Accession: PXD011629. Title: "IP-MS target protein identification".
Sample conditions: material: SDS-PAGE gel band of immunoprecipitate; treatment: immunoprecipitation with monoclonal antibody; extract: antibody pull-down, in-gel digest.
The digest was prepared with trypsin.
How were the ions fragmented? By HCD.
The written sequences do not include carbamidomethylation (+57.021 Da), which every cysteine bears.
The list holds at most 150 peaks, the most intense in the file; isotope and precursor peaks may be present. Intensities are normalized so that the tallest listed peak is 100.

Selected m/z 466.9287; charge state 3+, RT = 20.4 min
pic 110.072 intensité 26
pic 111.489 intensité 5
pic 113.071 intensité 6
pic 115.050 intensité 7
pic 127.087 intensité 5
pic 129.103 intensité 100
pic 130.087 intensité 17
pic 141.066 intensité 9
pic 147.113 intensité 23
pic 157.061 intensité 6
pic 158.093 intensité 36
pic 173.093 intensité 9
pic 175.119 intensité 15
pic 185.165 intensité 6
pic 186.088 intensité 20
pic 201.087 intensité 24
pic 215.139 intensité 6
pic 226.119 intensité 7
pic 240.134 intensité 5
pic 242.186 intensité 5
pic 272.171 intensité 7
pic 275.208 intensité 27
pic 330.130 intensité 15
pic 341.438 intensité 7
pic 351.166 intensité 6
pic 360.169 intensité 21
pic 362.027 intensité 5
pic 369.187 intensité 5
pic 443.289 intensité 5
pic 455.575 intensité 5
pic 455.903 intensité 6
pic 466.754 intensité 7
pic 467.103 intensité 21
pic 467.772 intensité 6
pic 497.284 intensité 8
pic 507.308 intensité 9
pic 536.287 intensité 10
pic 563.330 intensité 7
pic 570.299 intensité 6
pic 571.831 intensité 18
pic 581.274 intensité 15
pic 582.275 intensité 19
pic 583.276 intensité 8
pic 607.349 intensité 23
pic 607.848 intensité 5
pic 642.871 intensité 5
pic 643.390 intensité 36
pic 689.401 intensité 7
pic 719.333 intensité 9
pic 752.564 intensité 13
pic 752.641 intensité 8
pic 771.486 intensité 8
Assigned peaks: 147.11 [y1] | 275.21 [y2] | 643.39 [y5] | 771.49 [y6] | 507.31 [y8²⁺] | 571.83 [y9²⁺] | 607.35 [y10²⁺] | 642.87 [y11²⁺] | 186.09 [b2] | 129.10 [y1-H2O] | 130.09 [y1-NH3] | 158.09 [a2] | 330.13 [AEE internal] | 369.19 [PRN(deam) internal] | 497.28 [KPRN(deam) internal] | 607.85 [y10²⁺ M+1]
Rank 1: NAAEELKPRN(deam)KK
Probability: 98%
Mods: deamidation on N10
Monoisotopic mass: 1397.7627 Da
Precursor mass error: +1.1 ppm
Bond coverage: 8 of 11
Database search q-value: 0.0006
Measured neutral mass: 1397.764 Da
Order taken from the database: E5-L6, P8-N10